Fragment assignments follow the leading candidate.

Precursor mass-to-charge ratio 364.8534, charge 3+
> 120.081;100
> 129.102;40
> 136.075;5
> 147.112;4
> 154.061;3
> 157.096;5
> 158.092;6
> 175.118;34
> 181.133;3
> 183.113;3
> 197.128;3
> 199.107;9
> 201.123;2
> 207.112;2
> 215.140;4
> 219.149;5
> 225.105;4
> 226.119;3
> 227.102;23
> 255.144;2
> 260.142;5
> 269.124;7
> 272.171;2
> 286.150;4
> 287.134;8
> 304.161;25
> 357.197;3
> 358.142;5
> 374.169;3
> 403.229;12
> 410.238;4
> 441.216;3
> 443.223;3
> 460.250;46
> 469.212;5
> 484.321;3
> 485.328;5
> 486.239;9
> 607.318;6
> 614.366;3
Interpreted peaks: 175.118 y1 +R, 304.161 y2 +E, 403.229 y3 +V, 460.250 y4 +G, 607.318 y5 +F, 260.142 b2 +KM, 357.197 b3 +P, 486.239 b4 +E, 158.092 y1-NH3, 286.150 y2-H2O, 287.134 y2-NH3, 443.223 y4-NH3, 469.212 b4-NH3, 129.102 int(GV-CO), 157.096 int(GV), 199.107 int(PE-CO), 227.102 int(PE), 358.142 int(MPE), 374.169 int(PEF), 120.081 imm(F)
Top hit: KMPEFGVER - 0.99
Mods: none
Chemical formula: C48H77N13O14S
Calculated monoisotopic mass: 1091.5434 Da
Precursor error: -4.6 ppm
Matched intensity: 83%
Bond coverage: 7 of 8
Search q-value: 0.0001
Taxon: Mus musculus

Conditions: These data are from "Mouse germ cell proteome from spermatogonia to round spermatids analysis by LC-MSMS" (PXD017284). The origin of the sample is Mus musculus. Conditions of this sample: material: male germ cells; fraction: fraction 2. Proteolysis: trypsin. Recorded with HCD fragmentation (instrument: Q Exactive HF).